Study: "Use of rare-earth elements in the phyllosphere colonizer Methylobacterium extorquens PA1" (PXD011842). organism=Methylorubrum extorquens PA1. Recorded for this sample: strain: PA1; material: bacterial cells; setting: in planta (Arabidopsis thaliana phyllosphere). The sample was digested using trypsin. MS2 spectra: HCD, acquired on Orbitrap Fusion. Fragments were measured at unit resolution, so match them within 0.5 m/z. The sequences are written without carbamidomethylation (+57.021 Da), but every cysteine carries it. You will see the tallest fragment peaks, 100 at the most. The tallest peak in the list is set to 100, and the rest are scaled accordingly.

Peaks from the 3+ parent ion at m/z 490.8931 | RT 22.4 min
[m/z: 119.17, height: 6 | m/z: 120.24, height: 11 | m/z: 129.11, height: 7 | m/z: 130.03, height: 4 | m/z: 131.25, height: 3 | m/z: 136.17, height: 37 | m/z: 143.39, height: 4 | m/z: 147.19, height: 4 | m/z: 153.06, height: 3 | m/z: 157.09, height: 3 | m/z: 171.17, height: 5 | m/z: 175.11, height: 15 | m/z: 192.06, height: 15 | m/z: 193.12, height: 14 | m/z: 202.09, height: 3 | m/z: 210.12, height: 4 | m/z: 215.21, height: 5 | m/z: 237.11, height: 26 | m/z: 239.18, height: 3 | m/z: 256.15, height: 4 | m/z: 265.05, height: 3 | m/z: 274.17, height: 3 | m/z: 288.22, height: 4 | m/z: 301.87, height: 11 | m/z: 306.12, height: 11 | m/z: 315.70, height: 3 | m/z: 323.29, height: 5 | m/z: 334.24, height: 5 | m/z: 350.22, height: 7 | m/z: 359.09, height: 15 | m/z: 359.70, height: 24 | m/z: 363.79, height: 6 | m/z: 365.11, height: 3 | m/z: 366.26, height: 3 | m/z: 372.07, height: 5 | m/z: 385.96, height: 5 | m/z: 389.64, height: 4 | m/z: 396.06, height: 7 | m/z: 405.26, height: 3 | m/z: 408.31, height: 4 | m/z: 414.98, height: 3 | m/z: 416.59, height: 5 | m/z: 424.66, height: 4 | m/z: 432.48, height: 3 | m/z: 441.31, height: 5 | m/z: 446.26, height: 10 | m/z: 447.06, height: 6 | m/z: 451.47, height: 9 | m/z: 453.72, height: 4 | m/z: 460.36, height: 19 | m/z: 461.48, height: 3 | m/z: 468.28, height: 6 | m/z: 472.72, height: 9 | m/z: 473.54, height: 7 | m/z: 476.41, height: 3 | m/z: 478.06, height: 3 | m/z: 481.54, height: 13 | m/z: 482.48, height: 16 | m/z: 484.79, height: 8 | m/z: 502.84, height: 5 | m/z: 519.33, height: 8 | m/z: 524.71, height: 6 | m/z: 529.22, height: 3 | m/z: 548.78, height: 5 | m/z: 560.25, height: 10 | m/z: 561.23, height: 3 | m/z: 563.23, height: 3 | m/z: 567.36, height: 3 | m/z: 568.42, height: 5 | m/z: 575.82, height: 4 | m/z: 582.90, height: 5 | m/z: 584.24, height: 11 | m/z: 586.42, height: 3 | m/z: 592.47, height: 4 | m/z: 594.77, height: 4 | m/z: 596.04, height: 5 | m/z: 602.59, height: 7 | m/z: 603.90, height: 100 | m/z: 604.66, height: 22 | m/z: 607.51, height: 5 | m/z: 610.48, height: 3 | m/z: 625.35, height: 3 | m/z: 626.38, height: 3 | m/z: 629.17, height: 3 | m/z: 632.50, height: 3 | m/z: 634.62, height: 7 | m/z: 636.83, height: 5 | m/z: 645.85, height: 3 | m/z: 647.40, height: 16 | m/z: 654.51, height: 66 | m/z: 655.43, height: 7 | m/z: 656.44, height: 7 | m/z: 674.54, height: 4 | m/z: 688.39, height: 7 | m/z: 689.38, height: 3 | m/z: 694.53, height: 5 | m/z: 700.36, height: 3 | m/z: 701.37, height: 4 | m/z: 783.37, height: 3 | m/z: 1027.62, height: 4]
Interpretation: YTSAEERDALCR
Confidence: confident, 98%
Mass error: +0.4 ppm; Share of listed intensity explained: 34%; Cleavages seen: 5 of 11; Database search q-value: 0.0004; Measured neutral mass: 1469.657 Da; Order not fixed by the main ion series: S3-E5, E6-D8, A9-C11
Matched peaks: 136.17 immonium Y, 175.11 y1, 237.11 a2, 265.05 b2, 451.47 y7-H2O^2, 460.36 y7^2, 519.33 y4, 603.90 y10^2, 654.51 y11^2